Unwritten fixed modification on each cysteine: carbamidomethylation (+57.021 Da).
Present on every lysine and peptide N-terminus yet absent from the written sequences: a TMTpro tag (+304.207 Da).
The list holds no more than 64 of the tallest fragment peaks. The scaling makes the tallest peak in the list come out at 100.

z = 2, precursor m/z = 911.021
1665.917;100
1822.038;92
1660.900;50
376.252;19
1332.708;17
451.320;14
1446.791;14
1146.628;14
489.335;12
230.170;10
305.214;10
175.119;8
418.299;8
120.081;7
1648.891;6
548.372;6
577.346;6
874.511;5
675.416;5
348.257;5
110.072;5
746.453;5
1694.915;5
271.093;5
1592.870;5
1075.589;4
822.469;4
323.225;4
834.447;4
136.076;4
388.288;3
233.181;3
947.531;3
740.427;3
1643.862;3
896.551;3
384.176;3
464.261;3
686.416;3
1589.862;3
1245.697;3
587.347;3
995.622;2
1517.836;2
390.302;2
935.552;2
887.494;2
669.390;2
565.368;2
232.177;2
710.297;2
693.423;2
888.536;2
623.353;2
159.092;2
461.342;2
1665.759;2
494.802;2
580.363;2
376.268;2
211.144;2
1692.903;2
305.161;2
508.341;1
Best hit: ALWAQLQELAAFR (near certain)
Modifications: only the fixed ones | Calculated monoisotopic mass: 1820.0269 Da | Matched intensity: 25% | Source protein: Spectrin beta chain, erythrocytic-like (LOC103067093, A0A9F2WA83) | Location: 444-456 | Order not shown by the fragments: Q7-E8, A10-F12
Annotation: {"imm F": 120.081, "imm W": 159.092, "y1": 175.119, "y2-NH3": 305.161, "intact tag": 305.214, "a1": 348.257, "b1": 376.252, "a2": 461.342, "y4": 464.261, "b2": 489.335, "y5": 577.346, "b3": 675.416, "b4": 746.453, "y7": 834.447, "b5": 874.511, "y8": 947.531, "y9": 1075.589, "y10": 1146.628, "y11": 1332.708}

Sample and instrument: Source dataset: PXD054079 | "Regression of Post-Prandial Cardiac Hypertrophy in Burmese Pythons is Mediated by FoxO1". Sample: Python bivittatus. The sample: material: heart ventricle tissue; mixed: pooled feeding timepoints (TMT multiplex). Digestion enzyme: trypsin. Tandem mass spectra were obtained on Q Exactive HF-X. Processing: isotope clusters collapsed and converted to charge 1; other peaks left as measured.